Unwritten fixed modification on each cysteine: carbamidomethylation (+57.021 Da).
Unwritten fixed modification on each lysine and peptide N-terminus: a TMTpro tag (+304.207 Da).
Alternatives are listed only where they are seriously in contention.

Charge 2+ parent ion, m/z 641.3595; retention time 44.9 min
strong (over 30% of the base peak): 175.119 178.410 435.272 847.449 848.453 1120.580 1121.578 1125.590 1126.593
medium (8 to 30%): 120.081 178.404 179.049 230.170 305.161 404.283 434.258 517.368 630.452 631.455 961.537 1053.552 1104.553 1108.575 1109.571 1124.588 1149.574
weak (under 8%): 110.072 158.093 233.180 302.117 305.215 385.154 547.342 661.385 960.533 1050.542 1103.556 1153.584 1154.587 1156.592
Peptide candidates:
1) ELNADLFR | 0.99
Calculated mass: 1280.7049 Da
Share of listed intensity explained: 23%
Matched peaks: y_3 = 435.272, y_1 = 175.119, b_5 = 847.449, b_1 = 434.258, y_2-17 = 305.161, immonium F = 120.081, b_2 = 547.342, b_3 = 661.385, b_6 = 960.533, y_1-17 = 158.093, tag ion = 305.215

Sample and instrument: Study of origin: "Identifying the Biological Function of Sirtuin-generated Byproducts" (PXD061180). The analysed material came from Homo sapiens. Recorded for this sample: strain: HCT116; material: cell lysate; extract: soluble fraction after 48-58 °C heat gradient; multiplexed treatments: water control, O-acetyl-ADP-ribose, ADP-ribose, nicotinamide, NAD, AMP (1 mM each). Digestion enzyme: trypsin. Recorded with HCD fragmentation (instrument: Orbitrap Fusion Lumos).